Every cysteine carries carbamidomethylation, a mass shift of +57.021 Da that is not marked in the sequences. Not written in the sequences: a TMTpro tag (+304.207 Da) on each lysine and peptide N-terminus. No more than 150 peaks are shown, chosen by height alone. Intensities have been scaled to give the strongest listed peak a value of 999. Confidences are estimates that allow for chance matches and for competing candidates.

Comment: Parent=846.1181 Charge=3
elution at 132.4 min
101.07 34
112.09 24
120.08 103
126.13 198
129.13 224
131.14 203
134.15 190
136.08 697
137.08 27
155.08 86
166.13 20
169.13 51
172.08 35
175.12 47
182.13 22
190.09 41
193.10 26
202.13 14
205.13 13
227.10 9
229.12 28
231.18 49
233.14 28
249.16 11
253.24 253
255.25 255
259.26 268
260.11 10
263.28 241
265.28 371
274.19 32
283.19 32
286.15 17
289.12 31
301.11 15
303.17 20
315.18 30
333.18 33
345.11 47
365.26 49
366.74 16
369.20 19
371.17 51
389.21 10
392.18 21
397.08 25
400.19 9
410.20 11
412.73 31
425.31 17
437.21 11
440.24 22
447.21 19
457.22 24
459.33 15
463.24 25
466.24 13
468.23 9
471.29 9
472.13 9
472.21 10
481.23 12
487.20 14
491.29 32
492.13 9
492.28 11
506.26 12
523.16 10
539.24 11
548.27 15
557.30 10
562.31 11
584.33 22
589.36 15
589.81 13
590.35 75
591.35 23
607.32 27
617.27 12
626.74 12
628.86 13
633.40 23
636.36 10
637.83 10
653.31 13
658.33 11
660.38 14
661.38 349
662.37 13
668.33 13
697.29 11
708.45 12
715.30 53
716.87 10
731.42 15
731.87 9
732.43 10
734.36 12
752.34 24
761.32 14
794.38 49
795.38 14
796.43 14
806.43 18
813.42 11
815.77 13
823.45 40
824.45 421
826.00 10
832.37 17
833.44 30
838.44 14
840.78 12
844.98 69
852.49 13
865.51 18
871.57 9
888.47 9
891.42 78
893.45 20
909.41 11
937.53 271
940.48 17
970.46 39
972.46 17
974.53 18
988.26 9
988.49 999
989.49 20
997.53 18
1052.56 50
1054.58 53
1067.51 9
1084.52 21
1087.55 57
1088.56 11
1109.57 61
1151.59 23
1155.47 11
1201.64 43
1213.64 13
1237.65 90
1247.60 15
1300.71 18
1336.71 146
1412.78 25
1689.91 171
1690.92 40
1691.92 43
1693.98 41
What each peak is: 175.12 y(1) +R, 274.19 y(2) +V, 389.21 y(3) +D, 794.38 y(7), 891.42 y(8) +P, 988.49 y(9) +P, 1087.55 y(10) +V, 491.29 b(2) +GE, 590.35 b(3) +V, 661.38 b(4) +A, 824.45 b(5) +Y, 937.53 b(6) +I, 1052.56 b(7) +D, 1109.57 b(8) +G, 1237.65 b(9) +Q, 1336.71 b(10) +V, 437.21 y(8)-18^2, 970.46 y(9)-18, 806.43 b(5)-18, 155.08 int PG, 392.18 int YID, 400.19 int DGQV, 101.07 imm Q, 136.08 imm Y, 126.13 tag reporter, 129.13 tag reporter, 131.14 tag reporter, 134.15 tag reporter, 137.08 imm Y M+1, 591.35 b(3) M+1, 795.38 y(7) M+1, 989.49 y(9) M+1, 1088.56 y(10) M+1
Peptide call: GEVAYIDGQVLVPPGYGQDVR [very strong]
Mods: only the fixed ones
Calculated monoisotopic mass: 2535.3294 Da
Error: +1.2 ppm
Intensity explained: 54%
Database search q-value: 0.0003
Neutral mass: 2535.332 Da
Residues whose order the peaks leave open: G1-E2, G15-Q18

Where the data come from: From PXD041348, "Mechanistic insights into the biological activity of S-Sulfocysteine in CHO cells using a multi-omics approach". The analysed material came from Cricetulus griseus. Experimental condition: run type: fraction series; strain: CHO-K1 GS; material: cells; extract: tryptic peptides, high pH reversed-phase fraction; fraction: fraction 2. Proteins were digested with trypsin. What were the spectra measured on? timsTOF Pro.